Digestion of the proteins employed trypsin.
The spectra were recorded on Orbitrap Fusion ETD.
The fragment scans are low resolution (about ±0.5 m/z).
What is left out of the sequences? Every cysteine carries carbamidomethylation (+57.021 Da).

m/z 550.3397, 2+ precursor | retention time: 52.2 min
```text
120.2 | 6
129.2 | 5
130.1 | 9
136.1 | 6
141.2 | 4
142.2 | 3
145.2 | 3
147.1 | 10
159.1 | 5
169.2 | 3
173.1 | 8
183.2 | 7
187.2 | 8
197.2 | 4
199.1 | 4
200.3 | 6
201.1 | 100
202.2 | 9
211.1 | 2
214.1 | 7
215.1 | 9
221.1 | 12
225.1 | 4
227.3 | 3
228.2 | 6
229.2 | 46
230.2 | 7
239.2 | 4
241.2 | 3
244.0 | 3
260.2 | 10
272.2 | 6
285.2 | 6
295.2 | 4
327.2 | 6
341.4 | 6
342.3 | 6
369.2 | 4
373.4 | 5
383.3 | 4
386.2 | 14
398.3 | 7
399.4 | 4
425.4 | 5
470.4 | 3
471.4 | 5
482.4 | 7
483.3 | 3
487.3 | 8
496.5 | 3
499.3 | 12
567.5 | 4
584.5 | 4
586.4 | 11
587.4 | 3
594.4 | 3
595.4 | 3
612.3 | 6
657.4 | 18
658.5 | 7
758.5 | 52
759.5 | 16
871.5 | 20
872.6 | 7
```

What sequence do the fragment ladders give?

The 2+ precursor at m/z 550.3397 corresponds to a neutral mass of 1098.665 Da.

The y series goes from the C-terminus, and its starting value is water plus a proton (19.018):
y1 147.1: +128.1 = K/Q
y2 260.2: +113.1 = L/I
y3 373.4: +113.2 = L/I
y4 487.3: +113.9 = N
y5 586.4: +99.1 = V
y6 657.4: +71.0 = A
y7 758.5: +101.1 = T
y8 871.5: +113.0 = L/I
Spacing between the final y ion and MH+: 228.2 = a gap (could be D + L/I, or E + V, or M + P, or N + N, in either order)

b series read N-terminus first; origin at a proton (1.007):
b2 229.2: +228.2 = a gap (could be D + L/I, or E + V, or M + P, or N + N, in either order)
b3 342.3: +113.1 = L/I

Reading, N- to C-terminus: <gap 228.2>LTAVNLL(K/Q) (unresolved stretches are given as masses). Read L as L or I.

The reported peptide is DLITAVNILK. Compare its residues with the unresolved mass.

228.2 Da is DL, whose residues add up to 228.111.
Whole peptide: calculated 1098.665 Da, measured 1098.665.

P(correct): 99%
Fragment assignments: y(1)-H2O (129.2) | y(1)-NH3 (130.1) | y(1) (147.1) | a(2) (201.1) | b(2)-H2O (211.1) | b(2) (229.2) | y(2) (260.2) | b(3) (342.3) | y(3) (373.4) | y(4)-NH3 (470.4) | y(4) (487.3) | y(5) (586.4) | y(5) isotope (587.4) | b(6)-H2O (595.4) | y(6) (657.4) | y(6) isotope (658.5) | y(7) (758.5) | y(7) isotope (759.5) | y(8) (871.5) | y(8) isotope (872.6)